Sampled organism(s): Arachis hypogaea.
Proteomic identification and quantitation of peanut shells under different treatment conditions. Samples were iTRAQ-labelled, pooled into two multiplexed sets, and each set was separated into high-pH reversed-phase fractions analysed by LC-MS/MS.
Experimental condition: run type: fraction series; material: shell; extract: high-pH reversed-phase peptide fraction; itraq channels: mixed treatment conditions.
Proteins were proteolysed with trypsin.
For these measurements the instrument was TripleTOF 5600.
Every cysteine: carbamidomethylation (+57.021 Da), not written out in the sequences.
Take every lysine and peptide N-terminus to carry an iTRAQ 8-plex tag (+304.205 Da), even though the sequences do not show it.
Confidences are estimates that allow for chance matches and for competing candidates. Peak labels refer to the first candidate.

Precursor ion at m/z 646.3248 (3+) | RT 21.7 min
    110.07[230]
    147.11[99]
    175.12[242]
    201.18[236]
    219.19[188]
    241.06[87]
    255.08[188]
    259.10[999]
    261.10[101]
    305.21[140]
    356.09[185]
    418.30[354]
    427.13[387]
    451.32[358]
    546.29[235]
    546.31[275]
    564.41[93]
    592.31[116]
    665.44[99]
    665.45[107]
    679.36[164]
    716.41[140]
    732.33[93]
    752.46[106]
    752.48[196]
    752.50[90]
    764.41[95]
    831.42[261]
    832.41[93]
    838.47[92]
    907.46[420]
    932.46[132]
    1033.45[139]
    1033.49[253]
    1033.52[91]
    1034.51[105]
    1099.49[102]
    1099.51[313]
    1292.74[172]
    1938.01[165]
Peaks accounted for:
  110.07 immonium H
  175.12 y1
  305.21 intact tag
  418.30 b1
  832.41 b12²⁺
  838.47 b5
  1099.51 y9
Plausible peptides:
* LPEGHGYDDFEVVR | good
PTMs: only the fixed ones
Mass error: -5.6 ppm
Intensity explained: 18%
Backbone bonds with an ion: 4 of 13
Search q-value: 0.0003
Protein match: Aminotransferase class I/classII large domain-containing protein (Ahy_B09g094760, A0A444XCE4)
Protein positions: 359-372
Observed mass: 1935.953 Da
Stretches of unproven order: P2-H5, G6-V12